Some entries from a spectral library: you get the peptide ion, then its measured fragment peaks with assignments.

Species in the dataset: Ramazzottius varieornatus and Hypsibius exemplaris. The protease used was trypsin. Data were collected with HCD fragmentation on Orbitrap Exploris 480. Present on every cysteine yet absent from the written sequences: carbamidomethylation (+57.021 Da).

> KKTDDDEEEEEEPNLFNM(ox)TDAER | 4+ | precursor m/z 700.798
209.093: 0.10
212.103: 0.85 internal-PN
229.128: 0.10
231.097: 0.11 internal-EE-CO
241.083: 0.33 internal-EE-H2O
259.093: 0.49 internal-EE
262.085: 0.10 internal-NM(ox)
262.118: 0.14 internal-FN
287.137: 0.10 y2-NH3
304.163: 0.12 y2
323.137: 0.12
325.188: 0.21 internal-PNL
370.123: 0.24 internal-EEE-H2O
375.198: 0.43 y3
388.137: 0.18 internal-EEE
481.211: 0.11 b8++
490.227: 0.41 y4
491.224: 0.14
500.214: 0.11 y8++
545.730: 0.22 b9++
591.274: 0.85 y5
601.249: 0.14 b15+++
610.253: 0.14 b10++
610.755: 0.15 b10++ 13C
621.792: 0.13
653.801: 0.17 y11-NH3++
662.303: 0.18 y11++
674.316: 0.18
674.767: 0.34 b11++
675.282: 0.26
703.326: 0.21 b6
717.313: 0.10
730.285: 0.18 b12-H2O++
738.301: 0.43 y6
739.297: 0.91 b12++
771.330: 0.18
787.818: 0.19 b13++
788.348: 0.88 y7-CH4SO
814.345: 0.16 b7-H2O
832.369: 0.23 b7
834.344: 0.13 y7-H2O
835.326: 0.23 y7-NH3
836.333: 0.33 b14-NH3++
844.844: 0.58 b14++
846.366: 0.10
852.354: 1.00 y7
887.884: 0.12
892.378: 0.11 b15-H2O++
892.881: 0.17 b15-NH3++
901.380: 0.33 b15++
901.881: 0.43 b15++ 13C
918.398: 0.16
935.423: 0.28 y8-CH4SO
946.385: 0.10
961.414: 0.27 b8
974.943: 0.12
982.396: 0.20 y8-NH3
999.416: 0.41 y8
1090.456: 0.24 b9
1219.494: 0.27 b10
1348.545: 0.21 b11
1459.560: 0.09 b12-H2O
1460.570: 0.11 b12-NH3
1477.576: 0.52 b12
Assignment confidence: 99%

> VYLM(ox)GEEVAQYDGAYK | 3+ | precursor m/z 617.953
173.253: 0.18
187.071: 0.16 internal-GE
200.104: 0.27 internal-AQ
235.144: 0.39 a2
261.128: 0.28 internal-LM(ox)
284.726: 0.17
310.178: 0.47 y2
438.235: 0.48 y4
454.825: 0.21
523.255: 0.23 b4
553.262: 0.54 y5
646.349: 0.25
709.318: 0.25 b6
716.329: 1.00 y6
827.364: 0.87 y7-NH3
838.361: 0.90 b7
844.382: 0.71 y7
853.392: 0.17
915.423: 0.92 y8
Assignment confidence: 99%

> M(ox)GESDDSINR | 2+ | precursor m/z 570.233
205.065: 0.57 b2
270.110: 0.43 b3-CH4SO
334.107: 0.44 b3
404.776: 0.19
529.232: 0.33
538.236: 0.57 precursor-CH4SO++
604.307: 0.60 y5
719.333: 0.30 y6
806.357: 1.00
935.414: 0.23 y8
939.454: 0.19
992.429: 0.56 y9
1002.416: 0.33
Assignment confidence: 99%